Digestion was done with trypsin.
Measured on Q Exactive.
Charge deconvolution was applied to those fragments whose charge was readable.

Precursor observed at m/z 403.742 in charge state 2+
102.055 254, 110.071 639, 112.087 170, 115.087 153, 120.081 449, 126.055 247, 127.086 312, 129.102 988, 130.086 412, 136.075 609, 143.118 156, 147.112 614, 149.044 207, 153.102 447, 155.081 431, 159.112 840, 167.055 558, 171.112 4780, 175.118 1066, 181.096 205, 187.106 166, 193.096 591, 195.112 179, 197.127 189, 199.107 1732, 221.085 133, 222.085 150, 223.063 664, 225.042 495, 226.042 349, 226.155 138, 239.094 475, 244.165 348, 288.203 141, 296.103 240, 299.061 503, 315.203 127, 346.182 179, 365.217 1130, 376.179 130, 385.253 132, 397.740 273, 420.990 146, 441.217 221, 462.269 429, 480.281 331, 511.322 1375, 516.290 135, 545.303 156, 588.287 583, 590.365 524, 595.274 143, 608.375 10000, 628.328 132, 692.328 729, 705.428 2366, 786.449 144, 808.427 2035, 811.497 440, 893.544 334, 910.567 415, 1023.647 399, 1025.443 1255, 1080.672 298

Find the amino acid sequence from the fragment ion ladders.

At charge 2+, a precursor m/z of 403.742 gives a neutral mass of 805.469 Da.

Start at 19.018 (water plus a proton) and follow the y series from the C-terminus:
y1 147.112: +128.094 = K
y2 244.165: +97.053 = P
y3 315.203: +71.038 = A
y5 511.322: +196.119 = tentatively P + V, order unknown
y6 608.375: +97.053 = P
y7 705.428: +97.053 = P
Step from the last y ion to MH+: 101.05 = T

From these steps alone: TPP<196.119>APK.

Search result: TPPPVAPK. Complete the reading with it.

196.119: PV, 196.121 by calculation
Whole peptide: calculated 805.470 Da, measured 805.469.

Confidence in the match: firm, 99%
Peak identities: y_1-18 (129.102), y_1-17 (130.086), y_1 (147.112), a_2 (171.112), b_2-18 (181.096), int. PP (195.112), int. PV (197.127), b_2 (199.107), y_2-18 (226.155), y_2 (244.165), y_3 (315.203), int. PPVA (365.217), int. PPPVA (462.269), y_5 (511.322), b_6-18 (545.303), y_6 (608.375), y_7 (705.428)